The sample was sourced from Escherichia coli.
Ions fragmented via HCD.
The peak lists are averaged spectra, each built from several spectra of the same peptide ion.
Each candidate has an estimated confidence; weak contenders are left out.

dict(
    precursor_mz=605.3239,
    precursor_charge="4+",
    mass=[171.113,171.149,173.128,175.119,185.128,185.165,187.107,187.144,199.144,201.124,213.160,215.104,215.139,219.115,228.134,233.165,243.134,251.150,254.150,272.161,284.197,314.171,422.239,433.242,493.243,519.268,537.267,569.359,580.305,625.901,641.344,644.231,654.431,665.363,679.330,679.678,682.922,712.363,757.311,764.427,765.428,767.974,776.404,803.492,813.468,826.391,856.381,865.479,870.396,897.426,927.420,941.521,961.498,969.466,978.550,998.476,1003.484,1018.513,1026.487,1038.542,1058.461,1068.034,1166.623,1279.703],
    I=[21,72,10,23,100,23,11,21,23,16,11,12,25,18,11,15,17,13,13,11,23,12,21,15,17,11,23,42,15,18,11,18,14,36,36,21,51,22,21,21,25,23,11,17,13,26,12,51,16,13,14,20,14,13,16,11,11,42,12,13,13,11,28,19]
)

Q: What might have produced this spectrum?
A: ALVVDDEFHLIGMITVKDFQK
P(correct): 99%

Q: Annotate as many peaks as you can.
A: {"171.113": "int(IG)", "171.149": "int(VV-CO)", "173.128": "int(TV-CO)", "185.128": "b2", "185.165": "int(LV-CO)", "187.107": "int(VD-CO)", "187.144": "int(IT-CO)", "199.144": "int(VV)", "201.124": "int(TV)", "213.160": "int(LV)", "215.104": "int(VD)", "215.139": "int(IT)", "251.150": "int(HL)", "284.197": "b3", "314.171": "int(VVD)", "422.239": "y3", "433.242": "y7 2+", "537.267": "y4", "665.363": "y5", "712.363": "y18 3+", "764.427": "y6", "765.428": "y13 2+", "865.479": "y7", "941.521": "b17 2+", "978.550": "y8", "1018.513": "y17 2+", "1026.487": "b9", "1068.034": "y18 2+", "1166.623": "y10", "1279.703": "y11"}

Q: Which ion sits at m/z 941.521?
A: The peak at m/z 941.521 is assigned to b17 2+, which represents the first 17 residues (ALVVDDEFHLIGMITVK), charge 2+.

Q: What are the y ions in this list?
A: y3, y4, y5, y6, y7, y8, y10, y11, y13, y17 and y18.

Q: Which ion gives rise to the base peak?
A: m/z 185.128, ion b2, the first 2 residues (AL), charge 1+.

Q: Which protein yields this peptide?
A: Inosine-5'-monophosphate dehydrogenase (guaB, P0ADG7), residues 183 to 203.